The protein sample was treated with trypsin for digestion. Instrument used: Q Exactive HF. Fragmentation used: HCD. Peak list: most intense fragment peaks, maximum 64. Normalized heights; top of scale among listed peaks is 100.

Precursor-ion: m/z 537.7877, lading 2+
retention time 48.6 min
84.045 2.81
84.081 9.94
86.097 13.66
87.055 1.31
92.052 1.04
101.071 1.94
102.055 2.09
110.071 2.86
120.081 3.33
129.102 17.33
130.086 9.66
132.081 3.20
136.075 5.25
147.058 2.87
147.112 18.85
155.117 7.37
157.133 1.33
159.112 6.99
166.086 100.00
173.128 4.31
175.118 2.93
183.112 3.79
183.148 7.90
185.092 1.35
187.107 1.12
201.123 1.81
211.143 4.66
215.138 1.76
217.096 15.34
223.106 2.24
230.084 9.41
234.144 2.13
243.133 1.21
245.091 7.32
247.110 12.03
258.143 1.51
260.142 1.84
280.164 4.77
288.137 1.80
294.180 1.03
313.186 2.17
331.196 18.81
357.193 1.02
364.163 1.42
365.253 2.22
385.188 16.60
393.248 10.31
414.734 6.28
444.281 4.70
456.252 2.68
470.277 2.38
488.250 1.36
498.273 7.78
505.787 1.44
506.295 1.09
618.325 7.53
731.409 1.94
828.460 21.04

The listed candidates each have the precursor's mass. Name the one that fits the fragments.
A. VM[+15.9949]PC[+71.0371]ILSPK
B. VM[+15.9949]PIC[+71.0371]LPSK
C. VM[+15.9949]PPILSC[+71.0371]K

B
Matched b and y ions stand at 8 for A, 10 for B and 6 for C.

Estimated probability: 0.90
Peak annotations:
- 828.460: y7
- 147.112: y1
- 331.196: y3
- 129.102: y1-18
- 385.188: internal PIC[+71.0371]
- 86.097: imm(L/I)
- 247.110: b2
- 393.248: b4-64
- 84.081: imm(K-17)
- 130.086: y1-17
- 498.273: internal PIC[+71.0371]L
- 618.325: y5
- 414.734: y7^2
- 280.164: b3-64
- 444.281: y4
- 183.112: b2-64
- 456.252: y8-64^2
- 313.186: y3-18
- 234.144: y2
- 731.409: y6
- 505.787: prec-64^2
- 488.250: y8^2